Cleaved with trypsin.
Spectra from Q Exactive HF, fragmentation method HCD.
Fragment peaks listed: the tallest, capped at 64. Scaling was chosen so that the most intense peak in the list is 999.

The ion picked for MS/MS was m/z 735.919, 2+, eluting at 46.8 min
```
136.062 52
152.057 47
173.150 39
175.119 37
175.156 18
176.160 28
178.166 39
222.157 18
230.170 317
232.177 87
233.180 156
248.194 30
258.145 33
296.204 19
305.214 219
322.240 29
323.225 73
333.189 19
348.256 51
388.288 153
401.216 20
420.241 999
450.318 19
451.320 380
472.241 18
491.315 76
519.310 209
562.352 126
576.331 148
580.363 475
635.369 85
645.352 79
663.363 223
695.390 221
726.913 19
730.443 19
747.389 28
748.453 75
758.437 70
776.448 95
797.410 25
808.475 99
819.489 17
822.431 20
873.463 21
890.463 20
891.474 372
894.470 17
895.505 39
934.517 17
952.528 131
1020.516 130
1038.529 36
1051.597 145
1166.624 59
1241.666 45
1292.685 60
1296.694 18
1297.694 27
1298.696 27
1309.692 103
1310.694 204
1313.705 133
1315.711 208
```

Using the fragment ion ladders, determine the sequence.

The precursor's neutral mass is 1469.823 Da, given m/z 735.919 and charge 2+.

y ladder, read from the C-terminal end, beginning with water plus a proton (19.018):
y1 451.320: +432.302 = K(+304.21)
y2 580.363: +129.043 = E
y3 695.390: +115.027 = D
y4 808.475: +113.085 = L/I
y5 895.505: +87.030 = S
y6 952.528: +57.023 = G
y7 1051.597: +99.069 = V
The gap from the last y ion to the whole peptide (MH+) is 419.23, which corresponds to D with the terminal +304.21

With a proton (1.007) as the starting point, the b ladder from the N-terminus reads:
b1 420.241: +419.234 = D with the terminal +304.21
b2 519.310: +99.069 = V
b3 576.331: +57.021 = G
b4 663.363: +87.032 = S
b5 776.448: +113.085 = L/I
b6 891.474: +115.026 = D
b7 1020.516: +129.042 = E
Final b -> MH+ less water: 432.30 = K(+304.21)

The peptide assignment is [+304.2071]-DVGSLDEK[+304.2071], for which the calculated mass is 1469.822 Da. The steps do not tell L from I, so the letters chosen there are not shown by the ladders.

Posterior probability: 99%
Fragment ions: 420.241 b1, 580.363 y2, 451.320 y1, 891.474 b6, 663.363 b4, 695.390 y3, 305.214 cleaved tag, 519.310 b2, 576.331 b3, 1051.597 y7, 952.528 y6, 1020.516 b7, 562.352 y2-H2O, 808.475 y4, 776.448 b5, 635.369 a4, 645.352 b4-H2O, 491.315 a2, 748.453 a5, 758.437 b5-H2O, 895.505 y5, 258.145 int(GSL), 873.463 b6-H2O, 726.913 precursor-H2O 2+, 934.517 y6-H2O